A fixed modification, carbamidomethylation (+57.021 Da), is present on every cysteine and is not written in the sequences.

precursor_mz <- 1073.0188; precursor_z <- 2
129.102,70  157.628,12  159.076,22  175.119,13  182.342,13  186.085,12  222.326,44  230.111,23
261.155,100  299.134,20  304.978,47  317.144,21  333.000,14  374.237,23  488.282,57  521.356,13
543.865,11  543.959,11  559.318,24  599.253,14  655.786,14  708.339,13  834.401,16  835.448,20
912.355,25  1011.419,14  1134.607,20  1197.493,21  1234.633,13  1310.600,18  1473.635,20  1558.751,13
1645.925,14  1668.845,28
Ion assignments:
m/z 129.102: y1-H2O
m/z 159.076: b2
m/z 186.085: internal-AN
m/z 230.111: b3
m/z 261.155: y2
m/z 299.134: b4-H2O
m/z 317.144: b4
m/z 374.237: y3
m/z 488.282: y4
m/z 559.318: y5
m/z 599.253: b13^2+
m/z 655.786: b14^2+
m/z 835.448: y7
m/z 912.355: b10
m/z 1011.419: b11
m/z 1134.607: y10
m/z 1197.493: b13
m/z 1310.600: b14
m/z 1473.635: b15
m/z 1668.845: y16
First choice: TGASCPSGGHVADIYLANINK
Conf.: very high
Modifications: only the fixed ones
Error: -4.2 ppm
Cleavages seen: 13 of 20

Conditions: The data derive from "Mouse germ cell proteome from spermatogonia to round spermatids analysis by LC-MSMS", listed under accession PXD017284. This sample is of Mus musculus origin. Sample conditions: material: male germ cells; fraction: fraction 4. Digestion of the proteins employed trypsin. For these measurements the instrument was Q Exactive HF and fragmentation was done by HCD.